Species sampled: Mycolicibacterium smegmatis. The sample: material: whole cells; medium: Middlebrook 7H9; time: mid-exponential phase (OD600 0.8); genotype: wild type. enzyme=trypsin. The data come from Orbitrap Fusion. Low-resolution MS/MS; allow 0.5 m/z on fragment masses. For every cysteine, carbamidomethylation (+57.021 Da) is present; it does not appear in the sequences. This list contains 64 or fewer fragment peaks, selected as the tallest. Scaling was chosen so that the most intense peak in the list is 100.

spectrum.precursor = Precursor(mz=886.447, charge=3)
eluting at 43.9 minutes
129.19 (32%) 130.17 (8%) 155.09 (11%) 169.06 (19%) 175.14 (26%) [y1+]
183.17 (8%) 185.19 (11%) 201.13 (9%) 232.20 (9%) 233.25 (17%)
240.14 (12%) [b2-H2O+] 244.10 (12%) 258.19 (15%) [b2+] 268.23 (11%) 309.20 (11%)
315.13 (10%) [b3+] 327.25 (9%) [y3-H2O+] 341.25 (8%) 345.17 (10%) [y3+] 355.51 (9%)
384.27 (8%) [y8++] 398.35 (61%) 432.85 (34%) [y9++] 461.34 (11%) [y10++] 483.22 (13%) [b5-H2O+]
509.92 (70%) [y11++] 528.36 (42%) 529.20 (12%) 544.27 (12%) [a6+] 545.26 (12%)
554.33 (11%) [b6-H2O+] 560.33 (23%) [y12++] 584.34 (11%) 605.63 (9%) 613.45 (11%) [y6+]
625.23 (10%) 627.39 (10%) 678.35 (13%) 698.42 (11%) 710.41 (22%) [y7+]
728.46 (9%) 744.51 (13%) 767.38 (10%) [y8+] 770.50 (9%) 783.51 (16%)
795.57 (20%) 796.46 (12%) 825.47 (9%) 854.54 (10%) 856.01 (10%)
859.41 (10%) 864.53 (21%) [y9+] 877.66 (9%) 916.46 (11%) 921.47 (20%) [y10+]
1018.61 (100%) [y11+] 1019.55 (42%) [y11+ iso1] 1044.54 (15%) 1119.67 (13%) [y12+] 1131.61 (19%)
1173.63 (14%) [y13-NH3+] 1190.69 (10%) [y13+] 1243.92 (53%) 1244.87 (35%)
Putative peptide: EQGGEAAKPSGVAGDLATPGPGPGPNAVR
Probability correct: 90%
Competing matches: none in contention
Elemental formula: C112H181N35O40 | Calculated monoisotopic mass: 2656.3205 Da | Matched intensity: 46% | Precursor neutral mass: 2656.319 Da | Residues whose order the peaks leave open: E1-Q2, G4-L16, G24-N26, A27-V28